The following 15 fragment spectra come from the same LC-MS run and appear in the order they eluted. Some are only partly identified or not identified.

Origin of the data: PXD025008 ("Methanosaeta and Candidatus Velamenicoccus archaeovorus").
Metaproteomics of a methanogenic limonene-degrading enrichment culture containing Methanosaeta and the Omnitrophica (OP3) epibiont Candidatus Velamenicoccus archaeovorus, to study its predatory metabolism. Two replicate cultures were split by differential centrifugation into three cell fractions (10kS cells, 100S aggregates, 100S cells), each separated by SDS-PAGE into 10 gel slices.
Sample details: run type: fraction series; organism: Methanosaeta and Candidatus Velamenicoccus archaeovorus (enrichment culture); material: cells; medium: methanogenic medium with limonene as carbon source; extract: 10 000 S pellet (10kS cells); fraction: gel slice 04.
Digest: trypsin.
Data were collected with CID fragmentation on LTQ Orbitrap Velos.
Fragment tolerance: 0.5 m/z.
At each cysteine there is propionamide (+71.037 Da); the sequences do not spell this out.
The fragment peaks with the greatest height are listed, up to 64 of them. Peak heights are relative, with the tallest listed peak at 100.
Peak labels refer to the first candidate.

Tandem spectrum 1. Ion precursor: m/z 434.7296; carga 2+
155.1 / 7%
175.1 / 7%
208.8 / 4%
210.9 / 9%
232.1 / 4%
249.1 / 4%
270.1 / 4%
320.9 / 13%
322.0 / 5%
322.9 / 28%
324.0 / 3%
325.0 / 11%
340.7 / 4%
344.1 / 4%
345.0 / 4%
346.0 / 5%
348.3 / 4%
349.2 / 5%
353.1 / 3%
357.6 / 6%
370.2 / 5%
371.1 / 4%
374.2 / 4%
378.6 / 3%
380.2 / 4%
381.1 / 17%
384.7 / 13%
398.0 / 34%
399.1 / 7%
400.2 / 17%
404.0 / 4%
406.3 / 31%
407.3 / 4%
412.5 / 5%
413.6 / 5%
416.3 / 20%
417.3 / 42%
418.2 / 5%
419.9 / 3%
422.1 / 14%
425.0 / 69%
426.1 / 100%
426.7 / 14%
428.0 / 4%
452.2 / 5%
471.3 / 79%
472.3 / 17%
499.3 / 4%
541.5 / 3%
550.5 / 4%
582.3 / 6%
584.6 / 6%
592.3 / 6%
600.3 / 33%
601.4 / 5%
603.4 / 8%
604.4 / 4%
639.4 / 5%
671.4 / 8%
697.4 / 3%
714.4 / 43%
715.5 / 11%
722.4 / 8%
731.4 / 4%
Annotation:
374.2 → y4
471.3 → y5 +P
600.3 → y6 +E
714.4 → y7 +N
406.3 → y8++ +P
155.1 → b2 +GP
722.4 → b8
582.3 → y6-H2O
380.2 → b4-H2O
381.1 → b4-NH3
592.3 → b7-NH3
370.2 → a4
426.1 → precursor-H2O++
472.3 → y5 iso1
601.4 → y6 iso1
715.5 → y7 iso1
Putative IDs: {"GPNEPGGIK": 0.98}
Chemical formula: C37H61N11O13
Theoretical neutral mass: 867.4450 Da
Mass error: -0.4 ppm

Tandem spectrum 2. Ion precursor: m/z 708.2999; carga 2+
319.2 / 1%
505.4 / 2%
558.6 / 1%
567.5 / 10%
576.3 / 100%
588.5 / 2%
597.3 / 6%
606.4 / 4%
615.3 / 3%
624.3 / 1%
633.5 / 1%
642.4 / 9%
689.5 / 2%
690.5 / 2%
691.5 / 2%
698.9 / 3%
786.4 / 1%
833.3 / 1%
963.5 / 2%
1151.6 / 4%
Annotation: -
Putative IDs: no peptide assigned

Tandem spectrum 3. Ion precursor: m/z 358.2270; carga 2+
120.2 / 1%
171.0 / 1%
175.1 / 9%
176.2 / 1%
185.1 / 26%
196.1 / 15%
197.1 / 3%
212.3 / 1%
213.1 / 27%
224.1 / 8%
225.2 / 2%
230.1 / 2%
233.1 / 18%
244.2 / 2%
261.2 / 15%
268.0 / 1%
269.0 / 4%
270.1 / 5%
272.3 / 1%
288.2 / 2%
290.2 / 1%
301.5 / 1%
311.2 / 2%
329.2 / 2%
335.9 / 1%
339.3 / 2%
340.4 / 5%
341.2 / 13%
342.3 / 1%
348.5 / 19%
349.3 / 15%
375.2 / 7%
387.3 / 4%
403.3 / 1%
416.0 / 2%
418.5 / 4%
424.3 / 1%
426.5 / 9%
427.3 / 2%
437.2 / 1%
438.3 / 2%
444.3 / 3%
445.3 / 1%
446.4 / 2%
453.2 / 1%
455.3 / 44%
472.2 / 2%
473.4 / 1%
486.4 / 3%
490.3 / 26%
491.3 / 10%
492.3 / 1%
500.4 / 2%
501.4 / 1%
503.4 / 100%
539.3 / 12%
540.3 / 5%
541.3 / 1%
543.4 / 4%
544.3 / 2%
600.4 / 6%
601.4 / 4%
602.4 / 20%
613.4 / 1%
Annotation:
175.1 → y1 +R
288.2 → y2 +I
375.2 → y3 +S
224.1 → y4++ +A
503.4 → y5 +G
602.4 → y6 +V
213.1 → b2 +LV
341.2 → b4 +GA
196.1 → b2-NH3
185.1 → a2
Putative IDs: {"LVGASIR": 0.90}
Chemical formula: C31H58N10O9
Theoretical neutral mass: 714.4388 Da
Mass error: +0.9 ppm

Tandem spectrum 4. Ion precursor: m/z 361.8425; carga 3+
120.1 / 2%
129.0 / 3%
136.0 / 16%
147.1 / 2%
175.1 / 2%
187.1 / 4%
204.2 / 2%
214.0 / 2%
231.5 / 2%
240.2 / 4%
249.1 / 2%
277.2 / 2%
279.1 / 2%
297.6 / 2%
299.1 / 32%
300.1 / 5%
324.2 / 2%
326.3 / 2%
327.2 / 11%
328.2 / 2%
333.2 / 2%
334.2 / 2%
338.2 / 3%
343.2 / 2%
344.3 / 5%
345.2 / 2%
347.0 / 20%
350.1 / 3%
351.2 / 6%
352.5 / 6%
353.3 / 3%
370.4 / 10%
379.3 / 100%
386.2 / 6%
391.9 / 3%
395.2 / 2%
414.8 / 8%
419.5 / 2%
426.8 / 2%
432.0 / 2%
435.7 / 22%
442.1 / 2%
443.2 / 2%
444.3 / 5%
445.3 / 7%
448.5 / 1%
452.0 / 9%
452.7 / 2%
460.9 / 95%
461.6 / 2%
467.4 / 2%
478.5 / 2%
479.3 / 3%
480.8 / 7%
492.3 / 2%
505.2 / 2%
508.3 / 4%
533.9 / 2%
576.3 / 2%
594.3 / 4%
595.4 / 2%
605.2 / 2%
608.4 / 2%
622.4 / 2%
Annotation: -
Putative IDs: none found

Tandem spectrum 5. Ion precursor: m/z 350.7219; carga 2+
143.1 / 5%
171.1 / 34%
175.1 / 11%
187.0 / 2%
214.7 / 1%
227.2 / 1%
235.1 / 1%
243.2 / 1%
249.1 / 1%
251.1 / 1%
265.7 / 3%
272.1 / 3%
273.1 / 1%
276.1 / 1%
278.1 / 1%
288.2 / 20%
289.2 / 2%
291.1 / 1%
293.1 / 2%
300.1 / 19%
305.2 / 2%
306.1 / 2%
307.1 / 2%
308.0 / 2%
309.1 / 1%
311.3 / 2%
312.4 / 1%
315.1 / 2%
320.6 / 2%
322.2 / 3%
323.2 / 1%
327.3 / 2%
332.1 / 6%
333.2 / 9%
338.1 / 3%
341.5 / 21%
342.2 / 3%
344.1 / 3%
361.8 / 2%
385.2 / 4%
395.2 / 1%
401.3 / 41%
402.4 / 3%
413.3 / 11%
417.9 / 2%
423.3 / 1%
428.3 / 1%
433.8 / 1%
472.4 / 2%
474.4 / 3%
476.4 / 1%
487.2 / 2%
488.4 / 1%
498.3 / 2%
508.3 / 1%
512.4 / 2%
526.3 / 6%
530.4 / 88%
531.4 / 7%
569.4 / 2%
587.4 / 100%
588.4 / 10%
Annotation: -
Putative IDs: unassigned

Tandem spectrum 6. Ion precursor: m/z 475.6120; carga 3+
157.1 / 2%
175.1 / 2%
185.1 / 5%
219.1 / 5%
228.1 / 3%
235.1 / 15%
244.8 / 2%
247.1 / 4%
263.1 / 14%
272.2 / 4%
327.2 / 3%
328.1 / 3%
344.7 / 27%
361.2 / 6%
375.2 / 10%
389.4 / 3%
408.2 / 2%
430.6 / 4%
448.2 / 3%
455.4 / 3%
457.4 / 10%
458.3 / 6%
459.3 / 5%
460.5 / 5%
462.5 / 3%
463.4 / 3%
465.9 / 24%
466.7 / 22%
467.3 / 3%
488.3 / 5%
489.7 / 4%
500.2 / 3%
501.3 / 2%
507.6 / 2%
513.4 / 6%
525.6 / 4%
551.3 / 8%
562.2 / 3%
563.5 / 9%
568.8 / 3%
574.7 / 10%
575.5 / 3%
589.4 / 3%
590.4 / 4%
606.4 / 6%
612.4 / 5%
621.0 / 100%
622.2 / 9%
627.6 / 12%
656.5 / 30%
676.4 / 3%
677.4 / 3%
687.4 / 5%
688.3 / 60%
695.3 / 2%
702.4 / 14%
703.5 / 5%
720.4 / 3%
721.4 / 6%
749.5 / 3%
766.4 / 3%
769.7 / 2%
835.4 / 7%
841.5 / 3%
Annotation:
175.1 → y1 +R
375.2 → y3 +LS
488.3 → y4 +I
841.5 → y8
563.5 → y11++ +GKV
621.0 → y12++ +D
656.5 → y13++ +A
185.1 → b2 +IA
272.2 → a3
457.4 → a5
Putative IDs: {"IADGKVPANAILSR": 0.60}

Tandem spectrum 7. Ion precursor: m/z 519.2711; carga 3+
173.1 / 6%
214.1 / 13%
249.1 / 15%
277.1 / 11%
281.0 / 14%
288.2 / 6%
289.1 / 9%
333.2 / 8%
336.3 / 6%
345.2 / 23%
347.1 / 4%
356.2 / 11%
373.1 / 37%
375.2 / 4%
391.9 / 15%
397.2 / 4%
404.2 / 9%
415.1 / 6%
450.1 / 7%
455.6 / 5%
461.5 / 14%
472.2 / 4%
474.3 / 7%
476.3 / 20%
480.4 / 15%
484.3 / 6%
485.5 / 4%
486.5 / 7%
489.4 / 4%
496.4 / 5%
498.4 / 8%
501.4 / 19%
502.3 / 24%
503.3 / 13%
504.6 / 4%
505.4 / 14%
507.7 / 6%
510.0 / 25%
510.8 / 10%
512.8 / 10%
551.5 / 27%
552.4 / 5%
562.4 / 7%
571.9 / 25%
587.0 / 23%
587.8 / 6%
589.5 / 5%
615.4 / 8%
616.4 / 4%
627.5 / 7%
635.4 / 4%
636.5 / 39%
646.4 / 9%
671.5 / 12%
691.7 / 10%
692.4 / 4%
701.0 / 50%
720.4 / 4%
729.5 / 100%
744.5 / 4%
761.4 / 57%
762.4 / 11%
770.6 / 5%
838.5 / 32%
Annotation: -
Putative IDs: unknown

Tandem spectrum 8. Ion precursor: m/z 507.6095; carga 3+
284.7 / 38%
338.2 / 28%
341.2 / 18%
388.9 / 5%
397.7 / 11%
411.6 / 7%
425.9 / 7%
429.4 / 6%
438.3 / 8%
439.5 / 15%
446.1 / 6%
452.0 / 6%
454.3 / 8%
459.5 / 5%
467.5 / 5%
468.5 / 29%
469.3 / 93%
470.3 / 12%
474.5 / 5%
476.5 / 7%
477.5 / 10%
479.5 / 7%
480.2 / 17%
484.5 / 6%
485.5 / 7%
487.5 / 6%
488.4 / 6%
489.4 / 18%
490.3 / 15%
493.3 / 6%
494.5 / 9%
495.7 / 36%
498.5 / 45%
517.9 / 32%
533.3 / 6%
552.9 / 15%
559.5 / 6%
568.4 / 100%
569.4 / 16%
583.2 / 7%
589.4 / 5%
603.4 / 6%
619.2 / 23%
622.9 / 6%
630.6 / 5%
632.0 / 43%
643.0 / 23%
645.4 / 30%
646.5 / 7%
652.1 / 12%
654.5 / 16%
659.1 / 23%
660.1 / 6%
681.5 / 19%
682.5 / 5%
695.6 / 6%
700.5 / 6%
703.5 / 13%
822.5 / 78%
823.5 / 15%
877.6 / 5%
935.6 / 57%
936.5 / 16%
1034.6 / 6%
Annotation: -
Putative IDs: unidentified

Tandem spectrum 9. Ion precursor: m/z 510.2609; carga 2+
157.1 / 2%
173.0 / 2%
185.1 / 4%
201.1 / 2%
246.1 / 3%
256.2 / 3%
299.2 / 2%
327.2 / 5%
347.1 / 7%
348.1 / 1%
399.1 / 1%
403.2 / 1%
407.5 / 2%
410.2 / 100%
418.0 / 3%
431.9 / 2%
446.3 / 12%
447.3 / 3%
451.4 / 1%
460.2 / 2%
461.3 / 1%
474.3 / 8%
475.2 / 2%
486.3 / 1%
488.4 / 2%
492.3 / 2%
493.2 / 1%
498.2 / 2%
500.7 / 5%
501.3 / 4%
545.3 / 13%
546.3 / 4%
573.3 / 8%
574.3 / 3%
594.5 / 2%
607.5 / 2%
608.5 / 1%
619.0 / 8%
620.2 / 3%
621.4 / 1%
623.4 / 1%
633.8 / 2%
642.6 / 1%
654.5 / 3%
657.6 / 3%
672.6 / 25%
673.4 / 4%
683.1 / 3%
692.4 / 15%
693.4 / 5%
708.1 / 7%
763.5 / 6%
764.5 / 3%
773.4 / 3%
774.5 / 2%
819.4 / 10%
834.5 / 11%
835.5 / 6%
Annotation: -
Putative IDs: none found

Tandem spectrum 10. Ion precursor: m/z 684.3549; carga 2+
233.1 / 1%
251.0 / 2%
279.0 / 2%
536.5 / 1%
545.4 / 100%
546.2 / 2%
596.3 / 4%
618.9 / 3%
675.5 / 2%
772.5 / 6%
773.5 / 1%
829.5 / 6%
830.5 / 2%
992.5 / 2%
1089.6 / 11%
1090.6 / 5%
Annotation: -
Putative IDs: no confident match

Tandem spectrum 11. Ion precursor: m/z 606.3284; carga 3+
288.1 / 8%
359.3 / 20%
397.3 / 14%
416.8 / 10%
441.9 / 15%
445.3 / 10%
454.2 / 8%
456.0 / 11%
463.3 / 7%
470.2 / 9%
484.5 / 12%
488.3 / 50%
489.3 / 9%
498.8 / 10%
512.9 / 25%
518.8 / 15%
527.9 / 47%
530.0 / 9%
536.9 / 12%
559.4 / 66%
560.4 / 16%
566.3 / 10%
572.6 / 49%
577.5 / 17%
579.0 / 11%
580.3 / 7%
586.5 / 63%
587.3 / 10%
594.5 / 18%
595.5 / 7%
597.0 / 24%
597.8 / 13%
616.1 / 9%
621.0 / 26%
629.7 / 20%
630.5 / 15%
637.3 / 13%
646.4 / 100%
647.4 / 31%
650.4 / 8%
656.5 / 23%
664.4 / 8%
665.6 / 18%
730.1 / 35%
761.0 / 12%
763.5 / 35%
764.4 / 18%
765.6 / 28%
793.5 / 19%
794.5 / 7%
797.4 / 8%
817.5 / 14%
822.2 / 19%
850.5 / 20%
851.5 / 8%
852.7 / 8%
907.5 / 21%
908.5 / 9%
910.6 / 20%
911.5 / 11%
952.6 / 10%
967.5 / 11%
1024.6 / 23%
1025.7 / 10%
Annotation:
288.1 → y2 +LR
559.4 → y4 +DR
656.5 → y5 +P
793.5 → y6 +H
907.5 → y7 +N
454.2 → y7++
577.5 → y9++ +FV
470.2 → b4
664.4 → b6 +HG
910.6 → b8 +FV
456.0 → b8++
1024.6 → b9 +N
512.9 → b9++
765.6 → b13++
822.2 → b14++ +L
646.4 → b6-H2O
572.6 → b10-H2O++
621.0 → b11-H2O++
397.3 → y6++ or b7-H2O++
560.4 → y4 iso1
647.4 → b6-H2O iso1
794.5 → y6 iso1
908.5 → y7 iso1
911.5 → b8 iso1
1025.7 → b9 iso1
Putative IDs: {"GWLLHGFVNHPDRLR": 0.65}

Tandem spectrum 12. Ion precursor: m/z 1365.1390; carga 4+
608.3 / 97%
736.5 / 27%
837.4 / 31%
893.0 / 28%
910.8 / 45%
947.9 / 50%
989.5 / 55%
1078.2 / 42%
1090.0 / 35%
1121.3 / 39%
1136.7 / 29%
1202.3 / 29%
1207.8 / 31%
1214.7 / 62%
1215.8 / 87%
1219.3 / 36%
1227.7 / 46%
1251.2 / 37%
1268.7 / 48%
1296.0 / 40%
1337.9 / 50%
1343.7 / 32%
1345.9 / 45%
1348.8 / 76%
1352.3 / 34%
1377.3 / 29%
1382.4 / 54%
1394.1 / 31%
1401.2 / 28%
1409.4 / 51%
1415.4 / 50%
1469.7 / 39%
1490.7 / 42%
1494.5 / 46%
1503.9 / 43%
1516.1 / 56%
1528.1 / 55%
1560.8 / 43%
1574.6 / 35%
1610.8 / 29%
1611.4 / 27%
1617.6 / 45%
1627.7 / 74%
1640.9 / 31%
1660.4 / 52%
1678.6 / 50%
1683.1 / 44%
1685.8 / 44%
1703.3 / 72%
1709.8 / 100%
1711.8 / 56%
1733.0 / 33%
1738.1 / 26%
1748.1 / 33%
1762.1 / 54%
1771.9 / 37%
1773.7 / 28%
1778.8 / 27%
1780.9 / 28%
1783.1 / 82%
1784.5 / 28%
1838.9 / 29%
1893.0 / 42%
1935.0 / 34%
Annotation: -
Putative IDs: not identified

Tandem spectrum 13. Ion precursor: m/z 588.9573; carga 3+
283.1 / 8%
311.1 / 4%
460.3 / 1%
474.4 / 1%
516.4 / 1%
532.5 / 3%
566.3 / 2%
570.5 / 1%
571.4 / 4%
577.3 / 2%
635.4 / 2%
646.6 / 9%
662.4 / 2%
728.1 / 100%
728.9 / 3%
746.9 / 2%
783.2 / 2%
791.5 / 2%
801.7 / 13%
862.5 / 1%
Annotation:
532.5 → y8++
646.6 → y10++ +DL
728.1 → y11++ +Y
801.7 → y12++ +F
311.1 → b2 +YF
571.4 → b4-H2O
283.1 → a2
Putative IDs: {"YFYDLFVLEDRER": 0.90}
Chemical formula: C83H117N19O24
Theoretical neutral mass: 1763.8519 Da
Mass error: -1.0 ppm

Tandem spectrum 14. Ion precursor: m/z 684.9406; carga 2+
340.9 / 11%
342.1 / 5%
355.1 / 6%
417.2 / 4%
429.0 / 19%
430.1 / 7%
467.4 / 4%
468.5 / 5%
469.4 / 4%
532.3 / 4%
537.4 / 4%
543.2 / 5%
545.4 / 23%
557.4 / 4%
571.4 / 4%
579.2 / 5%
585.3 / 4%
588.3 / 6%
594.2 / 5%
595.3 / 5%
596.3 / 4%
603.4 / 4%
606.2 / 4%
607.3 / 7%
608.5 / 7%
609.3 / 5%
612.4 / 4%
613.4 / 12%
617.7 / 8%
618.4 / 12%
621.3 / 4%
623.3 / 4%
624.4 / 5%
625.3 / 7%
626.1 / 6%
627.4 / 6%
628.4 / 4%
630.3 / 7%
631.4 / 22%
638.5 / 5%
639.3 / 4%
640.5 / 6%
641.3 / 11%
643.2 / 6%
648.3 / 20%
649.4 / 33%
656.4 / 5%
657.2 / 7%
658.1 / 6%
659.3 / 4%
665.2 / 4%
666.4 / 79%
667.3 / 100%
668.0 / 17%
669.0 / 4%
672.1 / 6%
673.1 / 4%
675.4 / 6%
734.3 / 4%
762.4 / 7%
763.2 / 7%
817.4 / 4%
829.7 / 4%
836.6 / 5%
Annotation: -
Putative IDs: no peptide assigned

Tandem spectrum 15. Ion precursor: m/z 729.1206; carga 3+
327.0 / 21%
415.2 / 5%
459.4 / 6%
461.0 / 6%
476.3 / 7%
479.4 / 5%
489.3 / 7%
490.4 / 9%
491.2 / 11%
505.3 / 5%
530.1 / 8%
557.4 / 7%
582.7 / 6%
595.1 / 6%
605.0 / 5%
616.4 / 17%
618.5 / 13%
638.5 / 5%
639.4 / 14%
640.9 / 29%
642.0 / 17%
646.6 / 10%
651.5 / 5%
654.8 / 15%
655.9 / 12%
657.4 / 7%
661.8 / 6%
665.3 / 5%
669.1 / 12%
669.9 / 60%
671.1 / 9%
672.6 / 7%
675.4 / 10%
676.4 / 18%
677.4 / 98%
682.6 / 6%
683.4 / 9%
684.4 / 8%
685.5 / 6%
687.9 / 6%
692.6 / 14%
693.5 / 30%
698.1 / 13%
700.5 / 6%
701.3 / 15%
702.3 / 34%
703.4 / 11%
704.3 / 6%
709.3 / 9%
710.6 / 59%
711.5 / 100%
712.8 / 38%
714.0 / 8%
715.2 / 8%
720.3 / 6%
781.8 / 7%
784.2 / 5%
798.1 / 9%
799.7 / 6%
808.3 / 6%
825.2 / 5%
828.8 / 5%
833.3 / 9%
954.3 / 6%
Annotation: -
Putative IDs: none found